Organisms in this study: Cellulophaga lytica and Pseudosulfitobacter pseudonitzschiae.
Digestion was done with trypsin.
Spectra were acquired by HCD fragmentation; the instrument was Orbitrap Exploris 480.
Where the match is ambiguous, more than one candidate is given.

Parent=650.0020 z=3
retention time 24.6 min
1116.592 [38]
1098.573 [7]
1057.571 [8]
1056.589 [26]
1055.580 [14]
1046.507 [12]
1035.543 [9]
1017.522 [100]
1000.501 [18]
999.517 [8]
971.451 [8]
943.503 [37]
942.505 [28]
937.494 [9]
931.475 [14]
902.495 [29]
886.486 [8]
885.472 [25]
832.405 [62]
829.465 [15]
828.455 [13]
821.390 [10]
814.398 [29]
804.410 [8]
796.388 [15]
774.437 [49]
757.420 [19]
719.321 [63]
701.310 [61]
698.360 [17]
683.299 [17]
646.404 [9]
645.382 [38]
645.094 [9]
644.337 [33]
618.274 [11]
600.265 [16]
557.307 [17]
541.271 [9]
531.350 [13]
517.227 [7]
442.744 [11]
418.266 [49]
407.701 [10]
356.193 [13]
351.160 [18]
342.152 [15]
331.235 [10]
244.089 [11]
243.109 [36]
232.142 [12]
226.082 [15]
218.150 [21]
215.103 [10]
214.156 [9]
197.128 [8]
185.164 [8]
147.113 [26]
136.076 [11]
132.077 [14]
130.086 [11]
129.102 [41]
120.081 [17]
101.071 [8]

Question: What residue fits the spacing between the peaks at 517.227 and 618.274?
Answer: The observed gap, 101.047, agrees with the residue mass of threonine (T), 101.048.

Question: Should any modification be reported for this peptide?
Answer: None to report.

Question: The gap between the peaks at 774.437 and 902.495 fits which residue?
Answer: They sit 128.058 apart, and that matches glutamine (Q) (residue mass 128.059).

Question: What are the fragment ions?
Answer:
  101.071 immonium Q
  129.102 y1-H2O
  130.086 y1-NH3
  147.113 y1
  215.103 int(VD)
  218.150 y2
  331.235 y3
  351.160 b7-H2O^2
  407.701 b8-H2O^2
  418.266 y4
  442.744 y8-H2O^2
  517.227 b5
  531.350 y5
  600.265 b6-H2O
  618.274 b6
  701.310 b7-H2O
  719.321 b7
  774.437 y7
  804.410 a8
  814.398 b8-H2O
  832.405 b8
  885.472 y8-NH3
  902.495 y8
  931.475 b9
  999.517 y9-H2O
  1000.501 y9-NH3
  1017.522 y9
  1046.507 b10
  1098.573 y10-H2O
  1116.592 y10

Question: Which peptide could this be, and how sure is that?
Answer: DKDGTTTIVDQENISLAK (0.99)

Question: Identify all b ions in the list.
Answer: b5, b6, b7, b8, b9 and b10.

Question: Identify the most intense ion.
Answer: What appears at m/z 1017.522 is y9, namely the last 9 residues (DQENISLAK), charge 1+.

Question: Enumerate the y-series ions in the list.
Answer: y1, y2, y3, y4, y5, y7, y8, y9 and y10.

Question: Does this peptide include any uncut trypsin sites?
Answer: 1 missed, following K2.